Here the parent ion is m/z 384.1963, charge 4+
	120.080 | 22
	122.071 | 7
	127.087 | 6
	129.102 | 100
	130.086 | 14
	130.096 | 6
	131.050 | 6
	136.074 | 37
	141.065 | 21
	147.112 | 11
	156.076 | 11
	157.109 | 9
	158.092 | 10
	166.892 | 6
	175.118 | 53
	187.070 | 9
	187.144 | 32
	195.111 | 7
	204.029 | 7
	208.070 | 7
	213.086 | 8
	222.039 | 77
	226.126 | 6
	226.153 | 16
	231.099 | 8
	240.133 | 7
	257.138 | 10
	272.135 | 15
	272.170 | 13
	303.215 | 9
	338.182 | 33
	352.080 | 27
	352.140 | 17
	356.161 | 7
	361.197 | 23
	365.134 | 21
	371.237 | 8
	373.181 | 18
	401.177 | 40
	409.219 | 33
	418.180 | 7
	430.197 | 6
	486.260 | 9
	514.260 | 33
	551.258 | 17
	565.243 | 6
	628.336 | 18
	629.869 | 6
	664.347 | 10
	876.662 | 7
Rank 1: RDELPKGEEAAYR
Conf.: high, 99%
Mods: none | Chemical formula: C65H104N20O23 | Calculated mass: 1532.7583 Da | Mass error: -1.4 ppm | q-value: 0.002 | Observed mass: 1532.756 Da | Order taken from the database: R1-D2, P5-A10
Marked peaks: 136.07 is imm. Y, 157.11 is y_1-H2O, 158.09 is y_1-NH3, 175.12 is y_1, 272.14 is b_2, 338.18 is y_2, 373.18 is a_3, 401.18 is b_3, 409.22 is y_3, 514.26 is b_4

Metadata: Experimental condition: material: conidial surface peptides (trypsin shaving); medium: potato dextrose agar. Digestion of the proteins employed trypsin. For these measurements the instrument was Q Exactive HF.